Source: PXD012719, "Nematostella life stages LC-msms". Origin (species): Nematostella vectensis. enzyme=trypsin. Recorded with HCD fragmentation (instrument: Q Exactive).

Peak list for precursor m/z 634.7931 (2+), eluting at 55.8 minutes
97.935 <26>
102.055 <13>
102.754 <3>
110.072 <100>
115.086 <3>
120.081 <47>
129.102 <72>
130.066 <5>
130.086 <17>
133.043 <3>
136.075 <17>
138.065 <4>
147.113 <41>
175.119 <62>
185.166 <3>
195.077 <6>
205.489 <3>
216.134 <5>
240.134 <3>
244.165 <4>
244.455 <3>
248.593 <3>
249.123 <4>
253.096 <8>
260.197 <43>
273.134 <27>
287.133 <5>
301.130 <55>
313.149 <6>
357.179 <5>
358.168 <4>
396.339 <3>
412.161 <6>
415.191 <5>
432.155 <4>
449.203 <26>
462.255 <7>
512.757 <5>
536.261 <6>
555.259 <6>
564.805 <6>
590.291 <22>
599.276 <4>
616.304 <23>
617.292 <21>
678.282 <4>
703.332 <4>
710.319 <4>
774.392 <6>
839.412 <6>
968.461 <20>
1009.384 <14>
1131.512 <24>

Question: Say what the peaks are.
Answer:
147.11: y1
260.20: y2
462.26: y4
839.41: y7
968.46: y8
1131.51: y9
301.13: b2
678.28: b5
1009.38: b8
129.10: y1-H2O
130.09: y1-NH3
412.16: b3-H2O
273.13: a2
249.12: int. FT
102.06: imm(E)
110.07: imm(H)
120.08: imm(F)
136.08: imm(Y)

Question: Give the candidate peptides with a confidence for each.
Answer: HYEFTESDLK (prob. 99%)